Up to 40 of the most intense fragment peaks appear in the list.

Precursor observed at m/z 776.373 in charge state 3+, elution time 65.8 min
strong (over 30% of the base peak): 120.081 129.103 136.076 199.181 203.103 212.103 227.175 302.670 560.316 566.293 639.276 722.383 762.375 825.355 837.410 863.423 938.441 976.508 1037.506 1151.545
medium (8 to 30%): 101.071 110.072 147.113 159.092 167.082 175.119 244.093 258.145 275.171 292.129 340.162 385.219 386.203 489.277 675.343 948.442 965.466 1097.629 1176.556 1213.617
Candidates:
1. DGTEIHWVVNPNQDGVYQQK [90%]
Theoretical neutral mass: 2326.0978 Da
Bonds covered: 9 of 19
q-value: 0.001
Residues whose order the peaks leave open: D1-V8, P11-N12, G15-V16, Y17-Q18
Matched peaks:
147.113 → y1
275.171 → y2
566.293 → y4
722.383 → y6
837.410 → y7
965.466 → y8
1176.556 → y10
938.441 → b8
1037.506 → b9
1151.545 → b10
129.103 → y1-H2O
258.145 → y2-NH3
385.219 → y3-H2O
386.203 → y3-NH3
948.442 → y8-NH3
212.103 → NP internal
244.093 → QD internal
292.129 → YQ internal
340.162 → PNQ internal
101.071 → immonium Q
110.072 → immonium H
136.076 → immonium Y
159.092 → immonium W

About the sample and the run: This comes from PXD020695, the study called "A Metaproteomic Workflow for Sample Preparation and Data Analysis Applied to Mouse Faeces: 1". Conditions of this sample: organism: mouse gut metagenome; material: faeces. The digest was prepared with trypsin. Spectra were acquired by HCD fragmentation; the instrument was Q Exactive HF.